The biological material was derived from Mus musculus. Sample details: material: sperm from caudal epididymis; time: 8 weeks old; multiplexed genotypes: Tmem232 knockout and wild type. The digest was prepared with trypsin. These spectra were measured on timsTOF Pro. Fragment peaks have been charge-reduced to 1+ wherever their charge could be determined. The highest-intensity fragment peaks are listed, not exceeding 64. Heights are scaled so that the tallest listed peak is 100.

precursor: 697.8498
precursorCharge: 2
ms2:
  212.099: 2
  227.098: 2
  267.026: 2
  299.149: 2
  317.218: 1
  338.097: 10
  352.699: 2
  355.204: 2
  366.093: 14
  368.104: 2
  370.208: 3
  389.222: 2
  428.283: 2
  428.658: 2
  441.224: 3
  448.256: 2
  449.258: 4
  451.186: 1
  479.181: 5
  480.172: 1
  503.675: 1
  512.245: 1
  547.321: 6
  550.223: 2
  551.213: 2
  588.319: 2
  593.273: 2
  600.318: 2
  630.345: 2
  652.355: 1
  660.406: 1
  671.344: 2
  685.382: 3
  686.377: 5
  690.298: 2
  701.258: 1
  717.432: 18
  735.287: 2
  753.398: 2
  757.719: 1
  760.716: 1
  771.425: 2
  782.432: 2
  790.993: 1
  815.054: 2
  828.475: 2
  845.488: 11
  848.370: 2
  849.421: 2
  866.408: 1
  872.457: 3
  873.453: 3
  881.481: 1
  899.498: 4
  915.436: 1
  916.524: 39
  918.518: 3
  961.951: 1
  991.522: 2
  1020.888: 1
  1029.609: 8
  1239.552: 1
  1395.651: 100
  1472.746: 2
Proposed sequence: C[+47.9847]DVIAQGIVMAVK, 0.85
Mods: trioxidation on C1
Monoisotopic mass: 1393.6945 Da
Bond coverage: 9 of 12
Source protein: Succinate--CoA ligase [ADP-forming] subunit beta, mitochondrial (Sucla2, Q9Z2I9)
Position in protein: 384-396
Species: Mus musculus
Neutral mass: 1393.685 Da
Stretches of unproven order: C1-D2, A11-K13
Matched peaks: 317.218 is y3; 448.256 is y4; 547.321 is y5; 660.406 is y6; 717.432 is y7; 845.488 is y8; 916.524 is y9; 1029.609 is y10; 267.026 is b2; 366.093 is b3; 479.181 is b4; 550.223 is b5; 735.287 is b7; 848.370 is b8; 828.475 is y8-NH3; 899.498 is y9-NH3; 338.097 is a3; 451.186 is a4; 370.208 is internal-IAQG